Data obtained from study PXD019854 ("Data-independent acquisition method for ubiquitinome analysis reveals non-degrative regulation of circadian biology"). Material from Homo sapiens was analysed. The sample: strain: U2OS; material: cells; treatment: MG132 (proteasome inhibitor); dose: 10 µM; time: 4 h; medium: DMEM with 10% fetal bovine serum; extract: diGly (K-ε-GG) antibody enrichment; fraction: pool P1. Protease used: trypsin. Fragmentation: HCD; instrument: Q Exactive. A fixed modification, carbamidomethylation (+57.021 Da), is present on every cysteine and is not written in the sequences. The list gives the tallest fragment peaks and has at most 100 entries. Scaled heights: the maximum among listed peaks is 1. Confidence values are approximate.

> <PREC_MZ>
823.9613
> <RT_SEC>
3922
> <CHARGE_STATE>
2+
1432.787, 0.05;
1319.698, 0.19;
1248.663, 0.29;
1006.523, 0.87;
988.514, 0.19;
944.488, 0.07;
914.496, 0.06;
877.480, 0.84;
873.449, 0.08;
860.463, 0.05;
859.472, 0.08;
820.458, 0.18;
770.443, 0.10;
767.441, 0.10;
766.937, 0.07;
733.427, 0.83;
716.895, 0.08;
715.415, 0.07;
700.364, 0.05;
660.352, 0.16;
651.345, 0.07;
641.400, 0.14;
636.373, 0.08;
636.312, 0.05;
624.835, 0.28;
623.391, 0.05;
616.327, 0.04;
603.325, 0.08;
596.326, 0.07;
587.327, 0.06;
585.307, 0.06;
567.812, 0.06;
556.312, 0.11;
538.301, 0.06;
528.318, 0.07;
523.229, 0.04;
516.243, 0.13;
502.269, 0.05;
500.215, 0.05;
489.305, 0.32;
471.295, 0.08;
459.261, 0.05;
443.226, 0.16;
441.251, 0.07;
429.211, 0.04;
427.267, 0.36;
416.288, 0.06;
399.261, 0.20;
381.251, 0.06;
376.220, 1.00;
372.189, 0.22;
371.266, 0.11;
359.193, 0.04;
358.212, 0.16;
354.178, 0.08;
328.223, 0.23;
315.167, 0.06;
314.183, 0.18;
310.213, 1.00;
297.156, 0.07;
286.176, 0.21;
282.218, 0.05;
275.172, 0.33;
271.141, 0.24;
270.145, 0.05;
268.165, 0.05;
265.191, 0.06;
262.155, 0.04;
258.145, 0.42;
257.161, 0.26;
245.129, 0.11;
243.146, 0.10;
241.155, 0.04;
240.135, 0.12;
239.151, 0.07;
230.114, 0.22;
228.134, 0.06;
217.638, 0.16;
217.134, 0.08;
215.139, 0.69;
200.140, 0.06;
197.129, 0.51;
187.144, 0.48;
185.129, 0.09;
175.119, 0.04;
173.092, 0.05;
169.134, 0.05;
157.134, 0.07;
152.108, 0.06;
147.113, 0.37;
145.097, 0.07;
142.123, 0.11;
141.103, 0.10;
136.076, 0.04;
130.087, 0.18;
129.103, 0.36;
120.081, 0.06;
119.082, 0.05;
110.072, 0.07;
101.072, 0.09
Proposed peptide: LTLAK[GG]EGSPFLTQK
Certainty: near certain
PTMs: a diglycine remnant of ubiquitin on K5
Calculated mass: 1645.9039 Da
Explained intensity: 82%
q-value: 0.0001
Order not shown by the fragments: L1-T2
Labelled peaks:
imm. Q	101.072
imm. F	120.081
y1-H2O	129.103
y1-NH3	130.087
y1	147.113
internal LA-CO	157.134
internal LA	185.129
a2	187.144
b2-H2O	197.129
b2	215.139
internal PF-CO	217.134
internal TQ	230.114
internal PF	245.129
y2-H2O	257.161
y2-NH3	258.145
internal TLA-H2O	268.165
y2	275.172
internal TLA	286.176
b3-H2O	310.213
internal AK[GG]	314.183
b3	328.223
internal K[GG]E-H2O	354.178
y3-H2O	358.212
y3-NH3	359.193
a4	371.266
internal K[GG]E	372.189
y3	376.220
b4-H2O	381.251
b4	399.261
internal LAK[GG]	427.267
internal K[GG]EG	429.211
internal AK[GG]E	443.226
internal PFLT	459.261
y4-H2O	471.295
y4	489.305
internal K[GG]EGS	516.243
internal TLAK[GG]	528.318
internal LAK[GG]E	556.312
y10-NH3²⁺	616.327
b5-H2O	623.391
y10²⁺	624.835
y5	636.373
b5	641.400
y11-H2O²⁺	651.345
y11²⁺	660.352
y6-H2O	715.415
y12²⁺	716.895
y6	733.427
b6	770.443
y7	820.458
y8-H2O	859.472
y8	877.480
b8	914.496
y9-H2O	988.514
y9	1006.523
y10	1248.663
y11	1319.698
y12	1432.787